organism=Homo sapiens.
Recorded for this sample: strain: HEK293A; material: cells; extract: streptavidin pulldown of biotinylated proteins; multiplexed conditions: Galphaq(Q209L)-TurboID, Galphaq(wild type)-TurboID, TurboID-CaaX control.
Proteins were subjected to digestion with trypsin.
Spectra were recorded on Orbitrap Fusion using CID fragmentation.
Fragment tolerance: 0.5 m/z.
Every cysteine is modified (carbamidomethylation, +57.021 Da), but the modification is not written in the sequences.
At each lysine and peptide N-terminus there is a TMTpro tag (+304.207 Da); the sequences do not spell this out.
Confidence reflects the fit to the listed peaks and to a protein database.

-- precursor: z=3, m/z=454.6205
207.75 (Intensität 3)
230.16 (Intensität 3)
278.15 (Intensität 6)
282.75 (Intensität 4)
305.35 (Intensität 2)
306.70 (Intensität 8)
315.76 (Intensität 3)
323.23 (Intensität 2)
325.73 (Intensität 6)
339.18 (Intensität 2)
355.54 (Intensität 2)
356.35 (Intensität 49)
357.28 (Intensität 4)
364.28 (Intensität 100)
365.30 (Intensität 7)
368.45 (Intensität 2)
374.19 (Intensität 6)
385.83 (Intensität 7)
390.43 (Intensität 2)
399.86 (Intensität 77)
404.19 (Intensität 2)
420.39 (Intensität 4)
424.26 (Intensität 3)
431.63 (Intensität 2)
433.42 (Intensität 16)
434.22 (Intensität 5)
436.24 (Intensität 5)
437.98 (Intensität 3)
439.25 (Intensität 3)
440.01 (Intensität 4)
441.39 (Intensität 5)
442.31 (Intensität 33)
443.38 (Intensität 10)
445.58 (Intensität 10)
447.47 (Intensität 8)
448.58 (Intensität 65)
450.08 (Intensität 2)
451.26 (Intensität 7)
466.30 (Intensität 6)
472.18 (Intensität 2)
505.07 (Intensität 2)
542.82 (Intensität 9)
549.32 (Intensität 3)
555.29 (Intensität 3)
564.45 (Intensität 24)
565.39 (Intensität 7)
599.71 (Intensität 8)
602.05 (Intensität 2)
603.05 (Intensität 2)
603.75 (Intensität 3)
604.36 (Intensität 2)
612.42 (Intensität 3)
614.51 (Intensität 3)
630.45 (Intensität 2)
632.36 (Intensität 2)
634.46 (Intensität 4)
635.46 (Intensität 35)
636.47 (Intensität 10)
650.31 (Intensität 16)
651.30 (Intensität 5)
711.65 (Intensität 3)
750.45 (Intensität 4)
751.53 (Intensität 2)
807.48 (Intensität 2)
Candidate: HLGN(+0.98)AIK
Match probability: 99%
Other candidates: none in contention
Calculated mass: 1360.8324 Da
Share of listed intensity explained: 65%
From protein: Nuclear pore complex protein Nup88 (NUP88, Q99567)
Location: 674-680
Organism: Homo sapiens
Residues whose order the peaks leave open: none
Peaks accounted for: 451.26 = y1, 564.45 = y2, 635.46 = y3, 750.45 = y4, 807.48 = y5, 442.31 = b1, 555.29 = b2, 612.42 = b3, 306.70 = b3^2+, 364.28 = b4^2+, 399.86 = b5^2+, 433.42 = y1-18, 447.47 = b6-18^2+, 448.58 = parent-18^3+, 434.22 = y1-18 iso1, 443.38 = b1 iso1, 565.39 = y2 iso1, 636.47 = y3 iso1, 751.53 = y4 iso1